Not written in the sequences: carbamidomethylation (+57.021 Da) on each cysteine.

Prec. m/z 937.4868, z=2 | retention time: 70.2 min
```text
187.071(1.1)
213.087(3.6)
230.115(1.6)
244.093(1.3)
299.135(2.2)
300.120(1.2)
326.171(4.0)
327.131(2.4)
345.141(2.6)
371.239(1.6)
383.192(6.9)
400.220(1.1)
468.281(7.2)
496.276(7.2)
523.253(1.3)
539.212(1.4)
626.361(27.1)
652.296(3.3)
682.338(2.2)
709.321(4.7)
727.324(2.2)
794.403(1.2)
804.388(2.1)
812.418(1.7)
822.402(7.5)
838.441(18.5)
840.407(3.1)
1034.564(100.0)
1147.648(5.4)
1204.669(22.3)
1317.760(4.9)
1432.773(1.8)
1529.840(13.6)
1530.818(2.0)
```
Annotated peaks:
- 371.24: y_3
- 626.36: y_6
- 838.44: y_8
- 1034.56: y_10
- 1147.65: y_11
- 1204.67: y_12
- 1317.76: y_13
- 1432.77: y_14
- 1529.84: y_15
- 187.07: b_2
- 244.09: b_3
- 345.14: b_4
- 727.32: b_8
- 840.41: b_9
- 327.13: b_4-H2O
- 539.21: b_6-H2O
- 652.30: b_7-H2O
- 709.32: b_8-H2O
- 822.40: b_9-H2O
- 812.42: a_9
- 213.09: internal PD
- 326.17: internal PDL
- 383.19: internal PDLG
- 496.28: internal PDLGI
Potential peptides:
- ADGTPDLGIPVPDGPTPVR [0.99]
Theoretical neutral mass: 1872.9581 Da; Mass error: +0.5 ppm; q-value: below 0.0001; Protein match: non-reducing end alpha-L-arabinofuranosidase (SMACR_08931, A0A8S8ZM34); Residues: 329-347; Neutral mass: 1872.959 Da

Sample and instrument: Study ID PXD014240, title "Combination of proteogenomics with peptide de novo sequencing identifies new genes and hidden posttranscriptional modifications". Sample species: Sordaria macrospora. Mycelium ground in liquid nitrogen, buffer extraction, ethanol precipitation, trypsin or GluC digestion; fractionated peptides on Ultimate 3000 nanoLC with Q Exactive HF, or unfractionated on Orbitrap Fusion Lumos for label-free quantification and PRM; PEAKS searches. Recorded for this sample: strain: R19027 (wild type); genotype: wild type; genome: PRJNA391581; material: mycelium; time: 7 days; medium: BMM liquid medium; method: trypsin digestion, pH 8. The digesting enzyme was trypsin.